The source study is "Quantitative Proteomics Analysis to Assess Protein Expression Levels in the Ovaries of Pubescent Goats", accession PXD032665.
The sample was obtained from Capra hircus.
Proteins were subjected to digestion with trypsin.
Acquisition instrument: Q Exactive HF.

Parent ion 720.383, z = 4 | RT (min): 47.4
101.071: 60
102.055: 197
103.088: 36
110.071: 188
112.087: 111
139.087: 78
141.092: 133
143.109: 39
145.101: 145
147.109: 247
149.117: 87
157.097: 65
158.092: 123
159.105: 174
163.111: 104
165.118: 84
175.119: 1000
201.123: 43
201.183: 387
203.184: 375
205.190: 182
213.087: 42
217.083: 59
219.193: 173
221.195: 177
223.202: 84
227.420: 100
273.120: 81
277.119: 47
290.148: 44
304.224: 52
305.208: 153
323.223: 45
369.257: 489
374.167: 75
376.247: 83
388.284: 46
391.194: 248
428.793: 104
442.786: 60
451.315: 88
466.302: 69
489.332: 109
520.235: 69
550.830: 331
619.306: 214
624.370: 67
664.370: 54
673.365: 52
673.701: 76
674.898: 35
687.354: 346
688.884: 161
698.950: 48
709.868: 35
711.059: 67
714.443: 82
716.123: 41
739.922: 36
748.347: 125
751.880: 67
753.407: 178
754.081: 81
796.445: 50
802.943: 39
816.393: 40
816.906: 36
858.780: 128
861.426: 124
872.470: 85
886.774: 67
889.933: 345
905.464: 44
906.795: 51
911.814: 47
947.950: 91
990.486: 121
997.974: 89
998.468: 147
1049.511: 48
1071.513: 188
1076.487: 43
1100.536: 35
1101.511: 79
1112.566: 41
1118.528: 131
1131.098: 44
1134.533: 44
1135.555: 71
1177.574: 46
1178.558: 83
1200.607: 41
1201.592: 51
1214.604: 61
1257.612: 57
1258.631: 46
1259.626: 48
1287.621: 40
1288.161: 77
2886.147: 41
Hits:
1. (+304.21)-K(+304.21)FTDFEEVRQEIEVETDR, 0.99
Modifications: an iTRAQ 8-plex tag on the N-terminus and an iTRAQ 8-plex tag on K1; Matched intensity: 53%; Taxon: Capra hircus; Observed mass: 2877.503 Da; Order taken from the database: T3-D4
Fragment annotation:
immonium Q 101.07
immonium E 102.06
immonium R-NH3 112.09
y1-NH3 158.09
y1 175.12
internal TD 217.08
y2-NH3 273.12
internal FE 277.12
y2 290.15
b1 2+ 369.26
y3-NH3 374.17
y3 391.19
b2 2+ 442.79
y4 520.24
b4 2+ 550.83
y5 619.31
b5 2+ 624.37
b11 3+ 673.37
b11 3+ M+1 673.70
y11 2+ 687.35
b6 2+ 688.88
b12 3+ 711.06
precursor-NH3 4+ 716.12
y6 748.35
y12 2+ 751.88
b7 2+ 753.41
b13 3+ 754.08
b8 2+ 802.94
y13 2+ 816.39
y7 861.43
b9-NH3 2+ 872.47
y14 2+ 889.93
y8 990.49
y16 2+ 997.97
y16 2+ M+1 998.47
y17 2+ 1071.51
y9-H2O 1100.54
y9-NH3 1101.51
y9 1118.53
y10-NH3 1257.61